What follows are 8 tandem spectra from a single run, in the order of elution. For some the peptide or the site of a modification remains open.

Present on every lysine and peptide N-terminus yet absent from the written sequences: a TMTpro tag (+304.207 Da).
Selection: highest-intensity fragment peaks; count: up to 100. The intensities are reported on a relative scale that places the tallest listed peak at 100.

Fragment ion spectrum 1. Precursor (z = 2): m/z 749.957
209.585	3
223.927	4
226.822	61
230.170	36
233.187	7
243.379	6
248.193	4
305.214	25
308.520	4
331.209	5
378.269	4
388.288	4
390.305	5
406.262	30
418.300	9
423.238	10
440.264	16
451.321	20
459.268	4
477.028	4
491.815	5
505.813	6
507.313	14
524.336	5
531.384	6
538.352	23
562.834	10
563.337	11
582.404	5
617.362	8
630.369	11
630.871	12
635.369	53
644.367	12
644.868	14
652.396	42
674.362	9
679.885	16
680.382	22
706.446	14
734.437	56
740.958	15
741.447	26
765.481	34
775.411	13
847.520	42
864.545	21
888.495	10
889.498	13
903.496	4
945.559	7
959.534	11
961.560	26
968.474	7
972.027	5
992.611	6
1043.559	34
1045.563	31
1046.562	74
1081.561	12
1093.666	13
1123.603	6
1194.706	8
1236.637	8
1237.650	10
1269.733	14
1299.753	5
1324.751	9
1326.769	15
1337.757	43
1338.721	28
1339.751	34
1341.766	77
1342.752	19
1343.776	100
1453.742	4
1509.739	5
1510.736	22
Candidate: TTQVINSK
Conf.: confident
Termini: one end was not made by the enzyme
Explained peaks: tag ion at 305.214, a1 at 378.269, b1 at 406.262, y1 at 451.321, b2 at 507.313, y2 at 538.352, b3-H2O at 617.362, b3 at 635.369, y3 at 652.396, a4 at 706.446, b4 at 734.437, p-H2O^2 at 740.958, p-NH3^2 at 741.447, y4 at 765.481, b5 at 847.520, y5 at 864.545, b6 at 961.560, y6 at 992.611, y7 at 1093.666

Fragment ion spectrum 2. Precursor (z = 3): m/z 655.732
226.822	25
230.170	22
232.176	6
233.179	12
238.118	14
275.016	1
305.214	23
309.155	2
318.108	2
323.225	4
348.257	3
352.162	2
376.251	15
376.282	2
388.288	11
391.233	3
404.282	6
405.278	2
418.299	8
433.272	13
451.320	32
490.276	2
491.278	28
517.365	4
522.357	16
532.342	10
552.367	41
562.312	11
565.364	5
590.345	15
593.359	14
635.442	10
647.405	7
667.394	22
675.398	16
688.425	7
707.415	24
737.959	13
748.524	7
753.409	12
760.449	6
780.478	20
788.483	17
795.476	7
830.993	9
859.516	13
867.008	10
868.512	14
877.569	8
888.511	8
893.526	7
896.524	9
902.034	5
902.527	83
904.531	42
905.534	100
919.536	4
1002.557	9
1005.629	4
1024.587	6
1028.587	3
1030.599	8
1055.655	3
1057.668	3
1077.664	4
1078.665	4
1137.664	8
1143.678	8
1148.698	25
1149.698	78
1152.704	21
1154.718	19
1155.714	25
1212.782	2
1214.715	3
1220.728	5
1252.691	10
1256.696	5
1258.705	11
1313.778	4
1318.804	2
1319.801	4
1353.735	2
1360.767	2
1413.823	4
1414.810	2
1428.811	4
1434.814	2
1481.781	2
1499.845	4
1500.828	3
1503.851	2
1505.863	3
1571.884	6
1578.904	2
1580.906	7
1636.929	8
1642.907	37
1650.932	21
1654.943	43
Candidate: ADVYKIDTK
Conf.: confident
From protein: YCE I like family protein (Bd2001, Q6MLK7)
Protein's organism: Bdellovibrio bacteriovorus
Termini: one end was not made by the enzyme
Explained peaks: tag ion at 305.214, a1 at 348.257, b1 at 376.251, y1 at 451.320, b2 at 491.278, y2 at 552.367, b3 at 590.345, b5^2 at 593.359, y3 at 667.394, y6^2 at 688.425, b7^2 at 707.415, y7^2 at 737.959, b4 at 753.409, y4 at 780.478, y8^2 at 795.476, y5 at 1212.782, b7 at 1413.823

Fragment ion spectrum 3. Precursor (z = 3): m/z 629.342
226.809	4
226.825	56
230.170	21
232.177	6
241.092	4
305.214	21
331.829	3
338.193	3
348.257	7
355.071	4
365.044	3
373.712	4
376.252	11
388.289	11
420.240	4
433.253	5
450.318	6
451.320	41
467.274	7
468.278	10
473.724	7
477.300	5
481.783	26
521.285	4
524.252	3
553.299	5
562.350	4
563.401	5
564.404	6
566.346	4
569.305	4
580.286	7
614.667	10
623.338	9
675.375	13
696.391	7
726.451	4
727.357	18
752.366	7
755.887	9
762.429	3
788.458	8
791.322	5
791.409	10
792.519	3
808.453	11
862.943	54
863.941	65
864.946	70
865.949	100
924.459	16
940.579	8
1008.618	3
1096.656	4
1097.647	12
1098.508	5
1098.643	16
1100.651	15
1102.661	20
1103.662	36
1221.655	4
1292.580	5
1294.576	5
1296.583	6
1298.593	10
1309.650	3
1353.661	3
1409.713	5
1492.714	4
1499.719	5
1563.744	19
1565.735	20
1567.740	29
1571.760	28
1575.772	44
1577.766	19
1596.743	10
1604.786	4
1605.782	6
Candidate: ATSTSGDTLFQK with a sodium ion in place of a proton (+21.982 Da); the site is not settled
Conf.: possible
Explained peaks: tag ion at 305.214, a1 at 348.257, b1 at 376.252, y1 at 451.320, b2 at 477.300, y2-NH3 at 562.350, p-H2O^3 at 623.338, y3 at 726.451, y11^2 at 755.887, y5 at 940.579, y10 at 1409.713

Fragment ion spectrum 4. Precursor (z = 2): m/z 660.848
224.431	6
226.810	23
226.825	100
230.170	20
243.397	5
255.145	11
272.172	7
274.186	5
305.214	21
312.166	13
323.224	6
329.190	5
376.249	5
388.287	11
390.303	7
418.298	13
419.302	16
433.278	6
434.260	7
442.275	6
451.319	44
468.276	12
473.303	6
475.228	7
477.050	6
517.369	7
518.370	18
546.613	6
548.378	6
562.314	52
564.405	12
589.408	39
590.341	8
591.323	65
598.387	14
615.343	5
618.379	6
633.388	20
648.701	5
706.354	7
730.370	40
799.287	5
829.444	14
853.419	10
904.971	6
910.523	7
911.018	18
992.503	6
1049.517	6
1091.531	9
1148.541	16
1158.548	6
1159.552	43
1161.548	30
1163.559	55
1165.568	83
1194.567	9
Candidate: YFN[Deamidated]VYGPR
Conf.: confident
Explained peaks: y2-NH3 at 255.145, y2 at 272.172, tag ion at 305.214, y3-NH3 at 312.166, y3 at 329.190, b1 at 468.276, y4-NH3 at 475.228, y5 at 591.323, b2 at 615.343, y6 at 706.354, b3 at 730.370, b4 at 829.444, y7 at 853.419, b5 at 992.503, b6 at 1049.517

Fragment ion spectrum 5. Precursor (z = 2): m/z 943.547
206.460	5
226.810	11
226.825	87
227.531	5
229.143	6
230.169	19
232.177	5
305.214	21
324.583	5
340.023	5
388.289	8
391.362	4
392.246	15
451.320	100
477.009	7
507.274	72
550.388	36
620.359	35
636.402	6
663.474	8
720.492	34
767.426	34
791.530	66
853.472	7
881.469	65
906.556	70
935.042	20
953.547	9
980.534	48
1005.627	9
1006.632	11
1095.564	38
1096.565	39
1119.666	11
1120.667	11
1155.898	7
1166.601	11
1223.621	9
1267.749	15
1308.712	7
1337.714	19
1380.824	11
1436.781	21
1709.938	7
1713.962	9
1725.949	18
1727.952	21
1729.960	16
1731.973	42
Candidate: SDLFNVN[Deamidated]AGIVK
Conf.: confident
Explained peaks: tag ion at 305.214, b1 at 392.246, y1 at 451.320, b2 at 507.274, y2 at 550.388, b3 at 620.359, y3 at 663.474, y4 at 720.492, b4 at 767.426, y5 at 791.530, a5 at 853.472, b5 at 881.469, y6 at 906.556, p-NH3^2 at 935.042, b6 at 980.534, y7 at 1005.627, y7 13C at 1006.632, b7 at 1095.564, b7 13C at 1096.565, y8 at 1119.666, y8 13C at 1120.667, b8 at 1166.601, b9 at 1223.621

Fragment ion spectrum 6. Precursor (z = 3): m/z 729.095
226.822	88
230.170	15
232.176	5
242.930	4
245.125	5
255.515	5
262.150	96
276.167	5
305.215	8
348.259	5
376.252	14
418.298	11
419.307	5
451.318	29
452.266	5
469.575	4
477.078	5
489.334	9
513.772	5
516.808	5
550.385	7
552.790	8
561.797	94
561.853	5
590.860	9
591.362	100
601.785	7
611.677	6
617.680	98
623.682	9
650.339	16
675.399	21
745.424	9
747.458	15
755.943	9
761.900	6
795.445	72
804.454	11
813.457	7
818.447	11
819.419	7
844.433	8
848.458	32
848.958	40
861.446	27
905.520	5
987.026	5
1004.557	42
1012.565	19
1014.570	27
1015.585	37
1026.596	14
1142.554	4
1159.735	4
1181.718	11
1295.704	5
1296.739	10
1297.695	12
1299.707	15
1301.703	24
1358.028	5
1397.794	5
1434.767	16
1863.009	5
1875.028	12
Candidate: none found

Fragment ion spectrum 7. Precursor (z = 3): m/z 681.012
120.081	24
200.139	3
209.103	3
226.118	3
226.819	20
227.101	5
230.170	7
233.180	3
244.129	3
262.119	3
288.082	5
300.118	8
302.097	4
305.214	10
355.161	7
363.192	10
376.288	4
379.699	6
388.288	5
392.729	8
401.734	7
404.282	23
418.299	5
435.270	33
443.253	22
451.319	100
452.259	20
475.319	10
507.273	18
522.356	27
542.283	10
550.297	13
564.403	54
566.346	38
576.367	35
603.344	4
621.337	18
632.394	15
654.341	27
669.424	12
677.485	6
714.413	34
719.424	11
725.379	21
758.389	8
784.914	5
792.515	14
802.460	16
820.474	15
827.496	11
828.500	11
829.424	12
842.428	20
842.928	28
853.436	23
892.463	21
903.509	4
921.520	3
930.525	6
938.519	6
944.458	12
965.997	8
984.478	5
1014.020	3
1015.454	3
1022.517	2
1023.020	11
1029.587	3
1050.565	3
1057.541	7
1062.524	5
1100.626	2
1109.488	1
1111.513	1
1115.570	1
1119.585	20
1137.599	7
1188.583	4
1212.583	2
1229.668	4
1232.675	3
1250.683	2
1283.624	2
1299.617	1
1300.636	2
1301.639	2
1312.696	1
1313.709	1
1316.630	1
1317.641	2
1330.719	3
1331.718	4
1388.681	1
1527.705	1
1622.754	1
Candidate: SDFAQMLDAHAN[Deamidated]FLR
Conf.: confident
Explained peaks: imm F at 120.081, tag ion at 305.214, y6^2 at 379.699, y3 at 435.270, b2 at 507.273, y4 at 550.297, y5 at 621.337, b3 at 654.341, b4 at 725.379, y6 at 758.389, y7 at 829.424, b5 at 853.436, y8 at 944.458, b6 at 984.478, y9 at 1057.541, y10 at 1188.583, b8 at 1212.583, b9 at 1283.624, y11-NH3 at 1299.617, y11 at 1316.630, y11 13C at 1317.641

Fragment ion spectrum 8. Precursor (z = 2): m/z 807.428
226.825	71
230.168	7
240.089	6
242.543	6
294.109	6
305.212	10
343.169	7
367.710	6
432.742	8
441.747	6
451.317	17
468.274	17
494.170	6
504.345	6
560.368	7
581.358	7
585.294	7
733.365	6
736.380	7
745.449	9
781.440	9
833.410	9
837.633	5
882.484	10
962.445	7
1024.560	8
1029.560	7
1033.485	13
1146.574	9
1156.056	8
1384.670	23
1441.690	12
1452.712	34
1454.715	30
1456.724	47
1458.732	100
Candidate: YIAETFLED[Dehydrated]AR
Conf.: likely
Explained peaks: tag ion at 305.212, y3 at 343.169, b1 at 468.274, b2 at 581.358, y5 at 585.294, b4 at 781.440, y7 at 833.410, b5 at 882.484, y8 at 962.445, b6 at 1029.560, y9 at 1033.485, y10 at 1146.574

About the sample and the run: The proteins were cleaved with trypsin. For these measurements the instrument was Orbitrap Fusion Lumos.